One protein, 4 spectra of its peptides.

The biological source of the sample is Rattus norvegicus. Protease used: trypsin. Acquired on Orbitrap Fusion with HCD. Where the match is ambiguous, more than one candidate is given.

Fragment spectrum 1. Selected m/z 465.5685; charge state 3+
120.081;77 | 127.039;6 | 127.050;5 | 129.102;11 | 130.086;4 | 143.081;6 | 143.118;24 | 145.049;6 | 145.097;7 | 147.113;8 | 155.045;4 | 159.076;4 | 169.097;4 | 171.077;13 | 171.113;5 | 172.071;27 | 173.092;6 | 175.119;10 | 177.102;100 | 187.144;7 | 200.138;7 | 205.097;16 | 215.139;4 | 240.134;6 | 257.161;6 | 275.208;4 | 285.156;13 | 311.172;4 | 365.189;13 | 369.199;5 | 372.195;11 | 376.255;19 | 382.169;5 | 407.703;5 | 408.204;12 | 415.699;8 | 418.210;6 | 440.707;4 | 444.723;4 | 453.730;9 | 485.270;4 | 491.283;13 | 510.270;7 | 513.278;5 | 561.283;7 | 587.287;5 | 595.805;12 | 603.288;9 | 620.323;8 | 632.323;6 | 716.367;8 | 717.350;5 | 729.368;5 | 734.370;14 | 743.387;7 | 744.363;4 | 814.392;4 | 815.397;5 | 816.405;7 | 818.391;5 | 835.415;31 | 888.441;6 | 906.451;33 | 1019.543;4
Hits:
#1 GFGNIATNEDTKK - confident, 99%
Assignments:
* 120.081 = imm F
* 129.102 = y1-H2O
* 130.086 = y1-NH3
* 145.097 = int(AT-CO)
* 147.113 = y1
* 172.071 = int(GN)
* 173.092 = int(AT)
* 177.102 = a2
* 205.097 = b2
* 275.208 = y2
* 285.156 = int(GNI)
* 376.255 = y3
* 418.210 = y7²⁺
* 444.723 = y8-H2O²⁺
* 453.730 = y8²⁺
* 491.283 = y4
* 510.270 = y9²⁺
* 587.287 = y11-NH3²⁺
* 595.805 = y11²⁺
* 620.323 = y5
* 734.370 = y6
* 818.391 = y7-NH3
* 835.415 = y7
* 888.441 = y8-H2O
* 906.451 = y8
* 1019.543 = y9

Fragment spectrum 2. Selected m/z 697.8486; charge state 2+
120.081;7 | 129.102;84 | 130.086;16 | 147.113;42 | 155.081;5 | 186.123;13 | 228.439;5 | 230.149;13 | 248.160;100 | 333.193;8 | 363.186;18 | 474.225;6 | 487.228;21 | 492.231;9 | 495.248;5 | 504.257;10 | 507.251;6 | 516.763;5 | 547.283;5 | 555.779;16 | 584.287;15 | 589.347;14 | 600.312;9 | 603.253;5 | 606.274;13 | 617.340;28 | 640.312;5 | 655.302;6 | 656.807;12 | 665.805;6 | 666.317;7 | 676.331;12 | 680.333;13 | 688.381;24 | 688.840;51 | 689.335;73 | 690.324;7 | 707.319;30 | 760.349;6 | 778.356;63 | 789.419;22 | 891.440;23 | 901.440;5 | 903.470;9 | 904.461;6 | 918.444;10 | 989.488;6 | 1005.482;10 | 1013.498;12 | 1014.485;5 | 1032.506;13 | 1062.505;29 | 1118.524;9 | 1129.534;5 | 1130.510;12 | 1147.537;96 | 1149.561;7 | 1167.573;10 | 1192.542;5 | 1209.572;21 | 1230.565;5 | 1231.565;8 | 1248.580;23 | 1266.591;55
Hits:
#1 KGFGNIATNEDTK - confident, 99%
Assignments:
* 120.081 = imm F
* 129.102 = y1-H2O
* 130.086 = y1-NH3
* 147.113 = y1
* 186.123 = b2
* 230.149 = y2-H2O
* 248.160 = y2
* 333.193 = b3
* 363.186 = y3
* 474.225 = y4-H2O
* 487.228 = b5-NH3
* 492.231 = y4
* 504.257 = b5
* 516.763 = b10²⁺
* 589.347 = a6
* 600.312 = b6-NH3
* 606.274 = y5
* 617.340 = b6
* 688.381 = b7
* 688.840 = precursor-H2O²⁺
* 689.335 = precursor-NH3²⁺
* 707.319 = y6
* 760.349 = y7-H2O
* 778.356 = y7
* 789.419 = b8
* 891.440 = y8
* 903.470 = b9
* 1005.482 = y9
* 1014.485 = b10-H2O
* 1032.506 = b10
* 1062.505 = y10
* 1129.534 = b11-H2O
* 1130.510 = b11-NH3
* 1147.537 = b11
* 1192.542 = y11-NH3
* 1209.572 = y11
* 1230.565 = b12-H2O
* 1231.565 = b12-NH3
* 1248.580 = b12
* 1266.591 = y12

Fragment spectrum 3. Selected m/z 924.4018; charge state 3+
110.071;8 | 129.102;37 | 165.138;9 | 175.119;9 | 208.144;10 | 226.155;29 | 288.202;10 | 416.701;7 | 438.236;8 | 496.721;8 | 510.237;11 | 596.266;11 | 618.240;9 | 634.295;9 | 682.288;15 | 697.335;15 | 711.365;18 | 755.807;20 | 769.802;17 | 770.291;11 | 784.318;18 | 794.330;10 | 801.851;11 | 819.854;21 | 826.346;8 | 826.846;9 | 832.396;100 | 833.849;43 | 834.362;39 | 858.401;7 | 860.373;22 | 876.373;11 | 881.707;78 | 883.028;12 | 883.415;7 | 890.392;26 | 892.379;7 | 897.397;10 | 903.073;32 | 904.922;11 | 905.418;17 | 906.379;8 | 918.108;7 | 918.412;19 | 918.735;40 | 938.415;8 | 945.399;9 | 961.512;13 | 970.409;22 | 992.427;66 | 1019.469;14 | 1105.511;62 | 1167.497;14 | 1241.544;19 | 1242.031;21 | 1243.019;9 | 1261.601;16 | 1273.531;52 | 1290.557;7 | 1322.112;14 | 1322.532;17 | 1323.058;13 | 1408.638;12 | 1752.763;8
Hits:
#1 KPPDAGGC[Carbamidomethyl]VHGDGDM[Oxidation]GVLC[Carbamidomethyl]PTGC[Carbamidomethyl]ELR - confident, 99%
Assignments:
* 110.071 = imm H
* 175.119 = y1
* 208.144 = b2-H2O
* 226.155 = b2
* 288.202 = y2
* 416.701 = y7²⁺
* 438.236 = b4
* 496.721 = y8²⁺
* 510.237 = b10²⁺
* 596.266 = b12²⁺
* 634.295 = y5
* 682.288 = b14²⁺
* 755.807 = b15²⁺
* 784.318 = b16²⁺
* 832.396 = y7
* 833.849 = b17²⁺
* 881.707 = y25³⁺
* 890.392 = b18²⁺
* 903.073 = precursor-CH4SO³⁺
* 918.735 = precursor-NH3³⁺
* 945.399 = y17²⁺
* 970.409 = b19²⁺
* 992.427 = y8
* 1019.469 = b10
* 1105.511 = y9
* 1167.497 = y22²⁺
* 1261.601 = y11
* 1273.531 = y24²⁺
* 1408.638 = y12

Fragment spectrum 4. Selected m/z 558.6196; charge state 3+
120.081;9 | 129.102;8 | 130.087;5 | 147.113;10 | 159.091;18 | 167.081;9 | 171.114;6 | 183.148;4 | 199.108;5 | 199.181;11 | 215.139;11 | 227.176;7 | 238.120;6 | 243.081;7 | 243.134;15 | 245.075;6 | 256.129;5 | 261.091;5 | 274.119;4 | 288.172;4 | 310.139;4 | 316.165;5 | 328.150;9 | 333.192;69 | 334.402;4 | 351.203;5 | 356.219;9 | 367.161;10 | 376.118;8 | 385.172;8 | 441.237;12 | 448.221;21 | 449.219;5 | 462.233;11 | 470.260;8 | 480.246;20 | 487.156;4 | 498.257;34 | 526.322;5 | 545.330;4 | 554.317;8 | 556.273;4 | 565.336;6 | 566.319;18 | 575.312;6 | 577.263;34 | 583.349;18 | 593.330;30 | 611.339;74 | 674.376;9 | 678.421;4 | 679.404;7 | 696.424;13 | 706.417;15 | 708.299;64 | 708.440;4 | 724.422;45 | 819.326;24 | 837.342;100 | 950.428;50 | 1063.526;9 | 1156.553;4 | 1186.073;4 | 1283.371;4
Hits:
#1 IGPTELLIEMEDWK - confident, 99%
Assignments:
* 129.102 = y1-H2O
* 130.087 = y1-NH3
* 147.113 = y1
* 159.091 = imm W
* 171.114 = b2
* 199.108 = int(PT)
* 199.181 = int(LL-CO)
* 215.139 = int(EL-CO)
* 227.176 = int(LL)
* 238.120 = int(GPT-H2O)
* 243.081 = int(EM-H2O)
* 243.134 = int(EL)
* 245.075 = int(ED)
* 256.129 = int(GPT)
* 261.091 = int(EM)
* 310.139 = int(PTE-H2O)
* 316.165 = y2-NH3
* 328.150 = int(PTE)
* 333.192 = y2
* 351.203 = b4-H2O
* 356.219 = int(ELL)
* 376.118 = int(MED)
* 385.172 = int(GPTE)
* 441.237 = int(PTEL)
* 448.221 = y3
* 470.260 = a5
* 480.246 = b5-H2O
* 498.257 = b5
* 554.317 = int(PTELL)
* 577.263 = y4
* 583.349 = a6
* 593.330 = b6-H2O
* 611.339 = b6
* 696.424 = a7
* 706.417 = b7-H2O
* 708.299 = y5
* 724.422 = b7
* 819.326 = y6-H2O
* 837.342 = y6
* 950.428 = y7
* 1063.526 = y8

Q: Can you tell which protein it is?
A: Fibrinogen beta chain (Fgb, P14480).

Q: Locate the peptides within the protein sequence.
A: KPPDAGGCVHGDGDMGVLCPTGCELR (76-101), KGFGNIATNEDTK (289-301), GFGNIATNEDTKK (290-302), IGPTELLIEMEDWK (323-336).

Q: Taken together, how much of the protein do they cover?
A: Covered: 54 of 479 residues = 11%.